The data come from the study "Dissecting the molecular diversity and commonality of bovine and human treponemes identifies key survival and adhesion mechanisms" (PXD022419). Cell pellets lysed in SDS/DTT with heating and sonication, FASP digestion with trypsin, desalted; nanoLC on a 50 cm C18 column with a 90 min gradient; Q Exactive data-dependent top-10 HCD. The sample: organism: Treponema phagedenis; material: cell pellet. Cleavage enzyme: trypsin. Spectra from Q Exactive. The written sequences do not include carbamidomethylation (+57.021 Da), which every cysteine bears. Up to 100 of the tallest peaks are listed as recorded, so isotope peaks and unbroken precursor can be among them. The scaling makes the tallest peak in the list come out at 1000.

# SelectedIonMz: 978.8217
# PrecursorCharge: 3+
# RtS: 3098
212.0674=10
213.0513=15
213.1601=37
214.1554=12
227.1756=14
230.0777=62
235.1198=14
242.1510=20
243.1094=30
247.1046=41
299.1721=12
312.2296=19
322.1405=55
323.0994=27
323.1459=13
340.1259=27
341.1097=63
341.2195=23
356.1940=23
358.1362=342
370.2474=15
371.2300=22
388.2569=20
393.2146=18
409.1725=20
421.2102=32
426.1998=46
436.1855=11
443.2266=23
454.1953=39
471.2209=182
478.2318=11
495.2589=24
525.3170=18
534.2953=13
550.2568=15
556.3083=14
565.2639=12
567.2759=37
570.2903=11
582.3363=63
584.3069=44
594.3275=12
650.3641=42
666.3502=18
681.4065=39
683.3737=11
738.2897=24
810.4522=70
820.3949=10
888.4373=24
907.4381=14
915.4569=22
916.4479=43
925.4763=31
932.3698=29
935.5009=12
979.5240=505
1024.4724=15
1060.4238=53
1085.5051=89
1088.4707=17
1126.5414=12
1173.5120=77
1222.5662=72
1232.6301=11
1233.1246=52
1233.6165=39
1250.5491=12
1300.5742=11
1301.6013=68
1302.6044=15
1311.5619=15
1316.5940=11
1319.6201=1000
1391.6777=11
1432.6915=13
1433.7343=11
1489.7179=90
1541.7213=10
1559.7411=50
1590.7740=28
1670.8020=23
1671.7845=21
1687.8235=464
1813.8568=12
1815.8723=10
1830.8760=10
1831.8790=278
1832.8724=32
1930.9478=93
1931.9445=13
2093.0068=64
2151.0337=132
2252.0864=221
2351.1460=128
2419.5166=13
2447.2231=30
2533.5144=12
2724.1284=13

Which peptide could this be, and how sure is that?
DNQILVTGYVGSPTGLPHCDEVGHQLK - near certain, 99%

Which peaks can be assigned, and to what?
y3 388.2569, y4 525.3170, y5 582.3363, y6 681.4065, y7 810.4522, y8 925.4763, y9 1085.5051, y10 1222.5662, y11 1319.6201, y12 1432.6915, y13 1489.7179, y14 1590.7740, y15 1687.8235, y17 1831.8790, y17++ 916.4479, y18 1930.9478, y20 2151.0337, y21 2252.0864, y21++ 1126.5414, y22 2351.1460, y23++ 1232.6301, b2 230.0777, b3 358.1362, b4 471.2209, b5 584.3069, b6 683.3737, y3-H2O 370.2474, y3-NH3 371.2300, y11-H2O 1301.6013, y15-NH3 1670.8020, y17-H2O 1813.8568, y17-H2O++ 907.4381, y23-NH3 2447.2231, b2-H2O 212.0674, b2-NH3 213.0513, b3-H2O 340.1259, b3-NH3 341.1097, b4-NH3 454.1953, b5-NH3 567.2759, b6-NH3 666.3502, a4 443.2266, a5 556.3083, internal LV 213.1601, internal QI-CO 214.1554, internal IL 227.1756, internal PH 235.1198, internal QI 242.1510, internal NQ 243.1094, internal TGY 322.1405, internal GHQ 323.1459, internal NQI 356.1940, internal VTGY 421.2102, internal PHCDEV 738.2897, y11-H2O 13C 1302.6044, y17 13C 1832.8724, y18 13C 1931.9445

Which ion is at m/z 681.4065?
The ion observed at m/z 681.4065 is y6. It represents the last 6 residues (VGHQLK), charge 1+.

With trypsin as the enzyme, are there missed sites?
No missed cleavages.

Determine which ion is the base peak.
The identity of the m/z 1319.6201 peak is y11: the last 11 residues (PHCDEVGHQLK), charge 1+.

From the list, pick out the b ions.
b2, b3, b4, b5 and b6.